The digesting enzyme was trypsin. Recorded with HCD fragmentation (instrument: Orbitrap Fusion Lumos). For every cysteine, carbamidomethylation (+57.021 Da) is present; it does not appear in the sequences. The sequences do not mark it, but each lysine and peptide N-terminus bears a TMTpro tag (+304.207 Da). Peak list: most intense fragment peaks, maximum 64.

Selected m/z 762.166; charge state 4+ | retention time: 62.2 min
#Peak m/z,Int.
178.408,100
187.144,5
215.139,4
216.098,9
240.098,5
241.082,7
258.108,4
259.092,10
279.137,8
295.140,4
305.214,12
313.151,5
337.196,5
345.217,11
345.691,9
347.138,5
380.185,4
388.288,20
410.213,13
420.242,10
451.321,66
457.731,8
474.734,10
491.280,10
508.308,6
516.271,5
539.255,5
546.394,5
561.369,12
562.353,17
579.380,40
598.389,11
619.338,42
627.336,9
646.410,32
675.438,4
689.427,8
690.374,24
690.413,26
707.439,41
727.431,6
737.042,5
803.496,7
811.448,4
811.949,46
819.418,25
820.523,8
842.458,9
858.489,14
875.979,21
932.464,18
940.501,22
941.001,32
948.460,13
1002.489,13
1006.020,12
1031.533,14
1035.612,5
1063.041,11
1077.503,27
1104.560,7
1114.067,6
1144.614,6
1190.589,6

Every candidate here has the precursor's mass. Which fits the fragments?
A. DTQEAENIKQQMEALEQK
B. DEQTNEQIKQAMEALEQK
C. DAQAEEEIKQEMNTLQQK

Selected: C, DAQAEEEIKQEMNTLQQK. b and y ions matched: 4 for A, 3 for B and 18 for C.

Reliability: 99%
What each peak is:
451.32: y1+
811.95: b9++
619.34: b3+
707.44: y3+
579.38: y2+
941.00: b11++ M+1
1077.50: b7+
690.41: y3-NH3+
819.42: b5+
690.37: b4+
940.50: b11++
875.98: b10++
562.35: y2-NH3+
948.46: b6+
1006.02: b12++
561.37: y2-H2O+
305.21: tag ion
1063.04: b13++
491.28: b2+
420.24: b1+
259.09: int EE
216.10: int NT
689.43: y3-H2O+
820.52: y4+
1104.56: b14-H2O++
241.08: int EE-H2O
803.50: y4-NH3+
1190.59: b8+
347.14: int MNT
1035.61: y6+
187.14: int TL-CO
240.10: int QE-H2O
546.39: int IK
258.11: int QE
675.44: int EIK
215.14: int TL